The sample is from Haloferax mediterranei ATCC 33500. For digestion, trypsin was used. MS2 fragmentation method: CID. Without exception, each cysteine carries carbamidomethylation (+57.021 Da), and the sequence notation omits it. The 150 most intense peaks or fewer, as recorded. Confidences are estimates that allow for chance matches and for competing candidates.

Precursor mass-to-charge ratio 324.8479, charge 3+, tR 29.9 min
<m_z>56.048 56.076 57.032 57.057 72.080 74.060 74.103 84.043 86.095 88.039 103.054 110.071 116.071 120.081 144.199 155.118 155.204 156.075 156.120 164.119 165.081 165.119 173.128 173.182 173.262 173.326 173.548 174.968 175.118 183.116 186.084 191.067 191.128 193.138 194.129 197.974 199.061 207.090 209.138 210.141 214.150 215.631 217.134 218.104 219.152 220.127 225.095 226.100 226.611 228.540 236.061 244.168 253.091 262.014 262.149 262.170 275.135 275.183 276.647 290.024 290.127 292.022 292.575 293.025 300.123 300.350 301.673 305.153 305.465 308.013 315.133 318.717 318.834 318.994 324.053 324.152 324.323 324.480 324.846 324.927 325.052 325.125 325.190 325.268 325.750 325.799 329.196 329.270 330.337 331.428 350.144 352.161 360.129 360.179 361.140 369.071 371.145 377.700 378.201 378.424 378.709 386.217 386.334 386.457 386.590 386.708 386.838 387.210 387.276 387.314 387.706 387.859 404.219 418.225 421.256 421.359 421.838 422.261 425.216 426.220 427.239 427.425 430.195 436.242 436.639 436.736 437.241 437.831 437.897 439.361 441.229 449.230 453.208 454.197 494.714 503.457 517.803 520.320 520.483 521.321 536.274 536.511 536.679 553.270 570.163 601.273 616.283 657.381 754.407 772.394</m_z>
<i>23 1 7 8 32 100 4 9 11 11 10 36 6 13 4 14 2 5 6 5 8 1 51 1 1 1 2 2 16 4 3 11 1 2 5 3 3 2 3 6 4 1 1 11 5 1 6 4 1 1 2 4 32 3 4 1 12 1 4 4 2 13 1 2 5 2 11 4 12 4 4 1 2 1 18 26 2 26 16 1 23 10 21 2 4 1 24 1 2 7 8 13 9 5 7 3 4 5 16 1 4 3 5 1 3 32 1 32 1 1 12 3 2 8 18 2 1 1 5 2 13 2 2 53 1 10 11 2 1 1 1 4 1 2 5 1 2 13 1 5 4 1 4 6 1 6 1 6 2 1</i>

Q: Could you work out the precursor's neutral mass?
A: Taking the proton mass 1.00728 off the m/z and then multiplying by 3 gives 971.522 Da.

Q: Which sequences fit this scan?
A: TVDHVFVR
Confidence: 0.99
Other possibilities: nothing close

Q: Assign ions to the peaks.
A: 74.060 -> a1, 436.242 -> y7^2+, 173.128 -> a2, 110.071 -> imm(H), 253.091 -> int. DH, 72.080 -> imm(V), 387.210 -> y6^2+ M+1, 386.708 -> y6^2+, 329.196 -> y5^2+, 421.256 -> y3, 324.846 -> precursor^3+, 175.118 -> y1, 378.201 -> y6-NH3^2+, 427.239 -> y7-H2O^2+, 520.320 -> y4, 352.161 -> int. VDH, 120.081 -> imm(F), 218.104 -> b4-H2O^2+, 88.039 -> imm(D), 657.381 -> y5, 521.321 -> y4 M+1, 377.700 -> y6-H2O^2+, 425.216 -> a4, 183.116 -> b2-H2O, 276.647 -> b5^2+, 754.407 -> y6-H2O, 426.220 -> a4 M+1, 453.208 -> b4, 422.261 -> y3 M+1